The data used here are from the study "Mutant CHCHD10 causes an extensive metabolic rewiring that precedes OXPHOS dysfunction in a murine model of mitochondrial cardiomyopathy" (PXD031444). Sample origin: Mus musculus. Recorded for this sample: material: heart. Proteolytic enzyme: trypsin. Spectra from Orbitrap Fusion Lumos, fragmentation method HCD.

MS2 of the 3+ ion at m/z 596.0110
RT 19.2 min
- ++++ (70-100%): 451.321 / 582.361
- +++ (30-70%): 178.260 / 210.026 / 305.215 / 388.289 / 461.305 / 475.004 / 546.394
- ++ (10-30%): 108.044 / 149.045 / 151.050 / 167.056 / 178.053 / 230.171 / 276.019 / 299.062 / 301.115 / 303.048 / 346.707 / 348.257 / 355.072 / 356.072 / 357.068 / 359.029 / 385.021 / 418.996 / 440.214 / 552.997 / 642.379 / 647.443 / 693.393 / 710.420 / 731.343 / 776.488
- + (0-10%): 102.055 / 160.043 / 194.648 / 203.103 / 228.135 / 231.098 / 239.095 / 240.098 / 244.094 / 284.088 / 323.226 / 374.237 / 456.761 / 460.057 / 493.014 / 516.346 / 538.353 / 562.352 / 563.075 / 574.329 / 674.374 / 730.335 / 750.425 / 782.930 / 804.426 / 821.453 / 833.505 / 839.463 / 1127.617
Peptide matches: {"LK(+304.21)TEGNEQMK(+304.21)": "90%"}
PTMs: a TMTpro tag on K2 and a TMTpro tag on K10; Bond coverage: 8 of 9; Protein: Small glutamine-rich tetratricopeptide repeat-containing protein alpha (Sgta, Q8BJU0); Precursor neutral mass: 1785.011 Da; Residues the ladder does not order: L1-K2
Assigned peaks: 102.055 = imm. E; 301.115 = internal EGN; 305.215 = whole tag; 451.321 = y1; 546.394 = b2; 582.361 = y2; 647.443 = b3; 693.393 = y3-NH3; 710.420 = y3; 776.488 = b4; 821.453 = y4-H2O; 833.505 = b5; 839.463 = y4